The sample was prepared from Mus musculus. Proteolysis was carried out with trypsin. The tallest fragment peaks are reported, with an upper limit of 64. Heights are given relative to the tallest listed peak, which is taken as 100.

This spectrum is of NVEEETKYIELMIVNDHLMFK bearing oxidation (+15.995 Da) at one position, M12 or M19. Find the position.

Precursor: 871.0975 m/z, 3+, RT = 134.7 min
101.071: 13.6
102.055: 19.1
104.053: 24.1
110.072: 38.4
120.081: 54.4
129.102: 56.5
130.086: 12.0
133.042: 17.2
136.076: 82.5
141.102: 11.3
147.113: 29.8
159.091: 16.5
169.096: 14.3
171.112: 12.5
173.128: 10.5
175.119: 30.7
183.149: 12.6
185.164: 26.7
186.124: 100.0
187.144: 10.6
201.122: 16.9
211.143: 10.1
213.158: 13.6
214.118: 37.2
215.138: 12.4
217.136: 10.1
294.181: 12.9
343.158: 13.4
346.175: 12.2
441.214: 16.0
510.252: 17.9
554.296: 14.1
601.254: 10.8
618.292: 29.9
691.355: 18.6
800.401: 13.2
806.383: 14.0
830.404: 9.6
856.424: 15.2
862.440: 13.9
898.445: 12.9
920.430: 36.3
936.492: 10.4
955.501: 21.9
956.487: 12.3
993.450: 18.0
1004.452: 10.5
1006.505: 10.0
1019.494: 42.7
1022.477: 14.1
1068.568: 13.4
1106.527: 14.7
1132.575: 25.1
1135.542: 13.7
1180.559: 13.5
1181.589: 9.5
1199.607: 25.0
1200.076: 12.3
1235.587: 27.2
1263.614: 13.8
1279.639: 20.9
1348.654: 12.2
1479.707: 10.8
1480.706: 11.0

M19 is the site: NVEEETKYIELMIVNDHLM[+15.9949]FK. A fit to y7 at 920.430, y8 at 1019.494 and y9 at 1132.575 is obtained with M19 and not with M12.

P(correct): 99%
Peaks accounted for: 147.113 is y1; 294.181 is y2; 441.214 is y3; 554.296 is y4; 691.355 is y5; 806.383 is y6; 920.430 is y7; 1019.494 is y8; 510.252 is y8^2+; 1132.575 is y9; 1263.614 is y10; 955.501 is y15^2+; 1199.607 is y19^2+; 214.118 is b2; 343.158 is b3; 601.254 is b5; 830.404 is b7; 993.450 is b8; 1106.527 is b9; 1235.587 is b10; 618.292 is b10^2+; 1348.654 is b11; 1479.707 is b12; 129.102 is y1-H2O; 130.086 is y1-NH3; 856.424 is y7-CH4SO; 186.124 is a2; 185.164 is internal IV-CO; 213.158 is internal IV; 102.055 is imm. E; 104.053 is imm. M; 110.072 is imm. H; 120.081 is imm. F; 136.076 is imm. Y; 1480.706 is b12 13C